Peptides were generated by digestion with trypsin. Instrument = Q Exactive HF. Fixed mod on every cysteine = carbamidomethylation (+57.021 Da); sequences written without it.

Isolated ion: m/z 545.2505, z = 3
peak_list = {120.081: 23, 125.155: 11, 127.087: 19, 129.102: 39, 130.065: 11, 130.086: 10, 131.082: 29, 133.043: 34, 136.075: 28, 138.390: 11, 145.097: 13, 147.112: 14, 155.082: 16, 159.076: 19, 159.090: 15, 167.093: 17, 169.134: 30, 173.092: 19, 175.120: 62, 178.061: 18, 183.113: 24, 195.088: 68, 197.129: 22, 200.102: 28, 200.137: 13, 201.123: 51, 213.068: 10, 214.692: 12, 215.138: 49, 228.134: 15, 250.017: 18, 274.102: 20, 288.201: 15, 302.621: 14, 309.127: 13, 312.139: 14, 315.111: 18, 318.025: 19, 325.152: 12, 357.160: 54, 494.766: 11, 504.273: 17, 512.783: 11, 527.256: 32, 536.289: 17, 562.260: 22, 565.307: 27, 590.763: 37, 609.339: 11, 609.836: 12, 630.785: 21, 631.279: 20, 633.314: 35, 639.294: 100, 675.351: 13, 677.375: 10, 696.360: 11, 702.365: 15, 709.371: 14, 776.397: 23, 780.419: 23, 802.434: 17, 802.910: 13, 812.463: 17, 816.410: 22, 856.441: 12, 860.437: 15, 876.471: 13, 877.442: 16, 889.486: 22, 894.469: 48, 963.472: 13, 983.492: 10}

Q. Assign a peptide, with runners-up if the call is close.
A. {"CPVPGCFNHYNLR": "confident"}

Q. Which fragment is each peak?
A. 120.08 imm F, 133.04 a1, 136.08 imm Y, 175.12 y1, 288.20 y2, 315.11 int(PGC), 357.16 b3, 562.26 y8++, 565.31 y4, 590.76 y9++, 630.79 y10-NH3++, 639.29 y10++, 702.37 y5, 816.41 y6, 963.47 y7

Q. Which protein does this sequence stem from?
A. PNPLA domain-containing protein (ASPBRDRAFT_675270, A0A1L9UKX2), residues 434 to 446.

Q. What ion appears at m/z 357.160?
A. m/z 357.160 is due to b3, that is, the first 3 residues (CPV), charge 1+.

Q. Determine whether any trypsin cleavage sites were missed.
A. None were missed.